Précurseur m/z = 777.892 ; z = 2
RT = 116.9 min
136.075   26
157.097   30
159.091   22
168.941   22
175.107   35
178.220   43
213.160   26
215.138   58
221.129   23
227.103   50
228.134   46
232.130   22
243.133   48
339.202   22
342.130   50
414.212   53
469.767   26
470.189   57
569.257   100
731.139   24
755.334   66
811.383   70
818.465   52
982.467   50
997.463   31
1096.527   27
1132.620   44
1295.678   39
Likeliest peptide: LEPEDQVWVQVGVG, 90%
Mods: none
Calculated monoisotopic mass: 1553.7726 Da
Share of listed intensity explained: 58%
Backbone bonds with an ion: 6 of 13
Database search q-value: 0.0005
Protein: Complement C1q tumor necrosis factor-related protein 5 (C1QTNF5, Q9BXJ0)
Position in protein: 199-212
Taxon: Homo sapiens
Neutral mass: 1553.769 Da
Peak assignments:
157.097: y2-H2O
159.091: imm W
175.107: y2
215.138: a2
232.130: y3
243.133: b2
342.130: internal PED
414.212: internal QVW
470.189: internal PEDQ
569.257: internal PEDQV
755.334: internal PEDQVW
811.383: b7
997.463: b8
1096.527: b9

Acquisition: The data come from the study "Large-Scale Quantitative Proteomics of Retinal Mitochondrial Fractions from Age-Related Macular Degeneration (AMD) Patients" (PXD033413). Sample: Homo sapiens. Experimental condition: material: retinal pigment epithelium, organelle-enriched fraction; clinical group: early AMD (Minnesota Grading System stage 2). Protease used: trypsin. The instrument used was Orbitrap Fusion Lumos.